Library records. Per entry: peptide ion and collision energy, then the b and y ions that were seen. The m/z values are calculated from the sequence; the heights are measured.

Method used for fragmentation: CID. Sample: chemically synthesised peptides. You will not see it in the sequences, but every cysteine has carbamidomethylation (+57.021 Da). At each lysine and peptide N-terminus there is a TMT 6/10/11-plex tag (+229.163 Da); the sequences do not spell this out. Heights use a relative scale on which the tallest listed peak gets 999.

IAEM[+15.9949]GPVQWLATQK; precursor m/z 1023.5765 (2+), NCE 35
376.276, 999 y1
543.334, 430 b3
676.419, 340 y4
605.382, 280 y3
975.582, 280 y6
789.503, 260 y5
1356.784, 200 y10
943.512, 190 b7
343.254, 160 b1
1103.641, 150 y7
1370.734, 150 b10
1703.899, 140 y13
844.444, 120 b6
504.334, 110 y2
690.369, 110 b4
414.291, 90 b2
1071.571, 90 b8
1299.762, 90 y9
1441.771, 90 b11
747.391, 80 b5
1670.877, 70 b13
1503.819, 60 y11
1632.862, 60 y12
1202.709, 50 y8
816.935, 40 y12^2+
1257.650, 40 b9
1542.819, 40 b12
852.453, 30 y13^2+
650.385, 10 y9^2+

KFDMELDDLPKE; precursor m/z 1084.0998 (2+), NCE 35
1452.745, 999 b8
715.455, 859 y4
849.523, 669 b3
1337.718, 509 b7
602.371, 480 y3
830.482, 430 y5
1318.676, 340 y9
1010.573, 330 b11^2+
1565.829, 280 b9
831.944, 210 b10^2+
1109.607, 160 b5
587.428, 150 b1
1058.593, 100 y7
980.564, 90 b4
945.509, 80 y6
1580.771, 70 y11
726.876, 60 b8^2+
734.497, 60 b2
790.889, 60 y11^2+
505.318, 50 y2
1222.691, 50 b6
1433.703, 40 y10
717.355, 30 y10^2+
1187.636, 30 y8
669.362, 20 b7^2+
783.418, 20 b9^2+
1662.881, 20 b10
473.258, 10 y6^2+

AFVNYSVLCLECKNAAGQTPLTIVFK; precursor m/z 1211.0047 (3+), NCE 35
1178.613, 999 b17^2+
1150.103, 642 b16^2+
1046.681, 500 y7
1242.643, 428 b18^2+
1022.044, 285 b13^2+
1114.584, 285 b15^2+
1293.167, 285 b19^2+
1554.835, 285 b24^2+
523.344, 214 y2
1053.611, 214 y15^2+
1123.635, 214 b8
1147.729, 214 y8
1311.232, 214 y19^2+
1332.809, 214 y10
1403.846, 214 y11
622.413, 143 y3
661.387, 143 b4
824.450, 143 b5
1010.551, 143 b7
1079.065, 143 b14^2+
1254.690, 143 y18^2+
1360.766, 143 y20^2+
1485.813, 143 y22^2+
1525.792, 143 b11
1542.835, 143 y23^2+
1665.903, 143 y25^2+
547.344, 71 b3
735.497, 71 y4
836.544, 71 y5
1118.132, 71 y16^2+
1283.666, 71 b9
1448.759, 71 b22^2+
1474.883, 71 y12
1505.301, 71 b23^2+
1588.926, 71 y13
1592.369, 71 y24^2+
1685.823, 71 b12

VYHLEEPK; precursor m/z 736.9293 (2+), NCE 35
473.328, 999 y2
1000.530, 739 b6
629.361, 390 b3
1144.620, 390 y7
981.557, 370 y6
871.488, 350 b5
844.498, 320 y5
329.239, 240 b1
602.371, 230 y3
376.276, 220 y1
492.302, 200 b2
731.414, 110 y4
742.445, 100 b4
572.814, 90 y7^2+
1097.583, 60 b7
491.282, 50 y6^2+
371.726, 20 b4^2+
549.295, 20 b7^2+
500.769, 10 b6^2+

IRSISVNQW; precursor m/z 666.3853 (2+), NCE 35
564.340, 999 b8^2+
999.615, 159 b7
885.572, 125 b6
499.355, 114 b2
500.311, 102 b7^2+
1127.673, 57 b8
393.755, 45 b5^2+
586.387, 45 b3
699.471, 45 b4
989.516, 45 y8
443.290, 34 b6^2+
786.503, 34 b5
343.254, 23 b1
350.239, 23 b4^2+
633.299, 23 y5
333.156, 11 y2
447.199, 11 y3

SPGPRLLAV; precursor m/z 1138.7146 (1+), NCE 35
822.520, 999 y8
1021.636, 929 b8
724.430, 440 b5
950.598, 230 b7
668.445, 170 y6
725.467, 110 y7
837.514, 110 b6
471.276, 60 b3
568.329, 10 b4
571.393, 10 y5

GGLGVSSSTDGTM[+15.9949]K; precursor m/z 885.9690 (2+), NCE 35
1090.558, 999 b10
681.380, 669 y4
613.387, 200 b5
1158.551, 140 y9
514.319, 110 b4
457.297, 90 b3
700.419, 80 b6
376.276, 70 y1
1071.519, 60 y8
1314.641, 60 y11
787.451, 50 b7
344.213, 40 b2
796.407, 40 y5
975.531, 40 b9
984.487, 40 y7
1248.627, 40 b12
1395.662, 40 b13
287.192, 20 b1
523.311, 20 y2
874.483, 20 b8
897.455, 20 y6
1147.579, 20 b11
1257.619, 20 y10
624.359, 10 y3
1484.746, 10 y13

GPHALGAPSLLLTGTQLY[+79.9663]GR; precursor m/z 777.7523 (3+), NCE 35
678.914, 999 b12^2+
622.372, 709 b11^2+
874.382, 599 y7
729.438, 539 b13^2+
1050.558, 470 b18^2+
975.430, 430 y8
565.830, 330 b10^2+
833.483, 290 b7
872.501, 270 b16^2+
1088.514, 260 y9
749.887, 250 y13^2+
817.360, 230 y6
929.043, 200 b17^2+
475.170, 190 y3
588.254, 190 y4
757.948, 190 b14^2+
808.472, 180 b15^2+
417.245, 170 b7^2+
1201.598, 90 y10
381.727, 70 b6^2+
509.288, 70 b9^2+
762.446, 70 b6
705.424, 60 b5
716.313, 60 y5
488.218, 50 y8^2+
592.340, 50 b4
1079.069, 40 b19^2+
1243.736, 40 b11
1356.820, 40 b12
232.140, 30 y2
296.674, 30 b4^2+
353.216, 30 b5^2+
701.361, 30 y12^2+
930.536, 30 b8
1130.652, 30 b10
1498.766, 30 y13
261.155, 20 b3^2+
521.303, 20 b3
544.760, 20 y9^2+
601.302, 20 y10^2+
657.844, 20 y11^2+
870.458, 20 y16^2+
905.977, 20 y17^2+
785.405, 10 y14^2+
974.506, 10 y18^2+
1017.568, 10 b9
1023.033, 10 y19^2+
1314.682, 10 y11

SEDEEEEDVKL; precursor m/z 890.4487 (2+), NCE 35
824.901, 999 b10^2+
588.428, 939 y3
1192.469, 939 b8
561.272, 669 b3
1219.625, 380 y8
690.314, 260 b4
489.360, 240 y2
819.357, 220 b5
703.455, 210 y4
1090.583, 170 y7
832.498, 160 y5
948.400, 160 b6
1077.442, 160 b7
1291.537, 150 b9
961.540, 140 y6
446.245, 110 b2
1334.652, 80 y9
317.202, 30 b1
1463.695, 20 y10
545.795, 10 y7^2+
732.351, 10 y10^2+

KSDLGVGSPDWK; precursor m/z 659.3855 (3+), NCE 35
601.861, 999 b8^2+
707.901, 729 b10^2+
774.435, 629 y4
395.247, 619 b3^2+
529.834, 599 b6^2+
562.355, 559 y2
558.345, 390 b7^2+
918.488, 230 y6
376.276, 180 y1
480.300, 180 b5^2+
387.721, 160 y4^2+
1187.662, 130 y9
451.789, 110 b4^2+
800.940, 110 b11^2+
861.467, 100 y5
1017.557, 100 y7
587.428, 90 b1
677.382, 90 y3
1058.661, 90 b6
431.237, 80 y5^2+
902.571, 70 b4
789.487, 60 b3
959.593, 40 b5
1202.714, 40 b8
337.734, 30 b2^2+
651.848, 30 y10^2+
674.460, 30 b2
1074.578, 30 y8
695.364, 20 y11^2+
1115.682, 20 b7
1389.721, 20 y11
509.282, 10 y7^2+

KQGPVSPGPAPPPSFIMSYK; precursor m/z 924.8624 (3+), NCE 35
698.381, 999 y10^2+
689.416, 589 b10^2+
859.463, 420 y14^2+
1377.825, 400 b10
1395.754, 290 y10
649.854, 250 y9^2+
1055.661, 250 b6
605.371, 190 b8^2+
902.979, 160 y15^2+
1298.702, 150 y9
528.334, 140 b6^2+
757.412, 120 y4
737.943, 110 b11^2+
1201.649, 110 y8
968.629, 80 b5
626.371, 70 y3
870.496, 70 y5
376.276, 50 y1
484.818, 50 b5^2+
715.487, 50 b2
1209.736, 50 b8
601.328, 40 y8^2+
653.898, 40 b9^2+
786.469, 40 b12^2+
878.512, 40 b14^2+
1008.588, 40 b16^2+
539.339, 30 y2
587.428, 30 b1
772.508, 30 b3
1017.564, 30 y6
576.861, 20 b7^2+
782.426, 20 y12^2+
952.046, 20 b15^2+
1104.596, 20 y7
1117.624, 20 b18^2+
1563.844, 20 y12
1717.918, 20 y14
810.937, 10 y13^2+
834.995, 10 b13^2+
869.561, 10 b4
1029.550, 10 y18^2+
1074.108, 10 b17^2+
1306.788, 10 b9
1474.878, 10 b11
1620.866, 10 y13

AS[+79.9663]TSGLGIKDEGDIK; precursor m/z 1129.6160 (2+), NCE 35
489.360, 999 y2
790.451, 889 y5
1468.781, 450 b10
376.276, 350 y1
1769.872, 280 b13
1432.841, 240 y9
941.982, 200 b14^2+
661.408, 190 y4
896.017, 190 y13^2+
979.516, 190 y14^2+
1262.736, 180 y7
905.478, 170 y6
996.496, 150 b8
1689.979, 150 y12
885.440, 140 b13^2+
1602.947, 140 y11
1597.824, 130 b11
773.466, 110 y10^2+
1353.754, 110 b9
1791.026, 110 y13
826.391, 100 b6
1882.956, 100 b14
845.493, 90 y12^2+
1375.820, 90 y8
716.924, 60 y9^2+
1545.925, 60 y10
677.381, 50 b9^2+
734.894, 50 b10^2+
799.416, 50 b11^2+
1654.845, 50 b12
656.285, 40 b4
713.307, 40 b5
883.412, 40 b7
569.253, 30 b3
604.387, 30 y3
801.977, 30 y11^2+
468.206, 20 b2
688.414, 20 y8^2+

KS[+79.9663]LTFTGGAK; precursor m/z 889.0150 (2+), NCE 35
587.428, 999 b1
809.472, 799 y6
867.510, 430 b3
376.276, 410 y1
1023.604, 300 y8
561.356, 270 y4
701.381, 260 b9^2+
662.403, 250 y5
910.520, 170 y7
504.334, 100 y3
1401.754, 100 b9
447.313, 80 y2
754.426, 70 b2
1115.627, 70 b5
1330.717, 50 b8
1190.602, 40 y9
1216.674, 40 b6
1273.696, 40 b7
595.805, 20 y9^2+
405.240, 10 y6^2+
558.317, 10 b5^2+
637.352, 10 b7^2+

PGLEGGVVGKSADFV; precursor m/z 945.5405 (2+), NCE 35
813.467, 999 b13^2+
887.001, 200 b14^2+
895.509, 100 y6
676.919, 80 b10^2+
839.482, 80 b7
626.371, 70 b4
1264.710, 60 y11
720.435, 50 b11^2+
1051.599, 40 y8
497.328, 30 b3
755.953, 30 b12^2+
683.393, 20 b5
740.414, 20 b6
952.530, 20 y7
995.572, 10 b9
1207.688, 10 y10
1393.752, 10 y12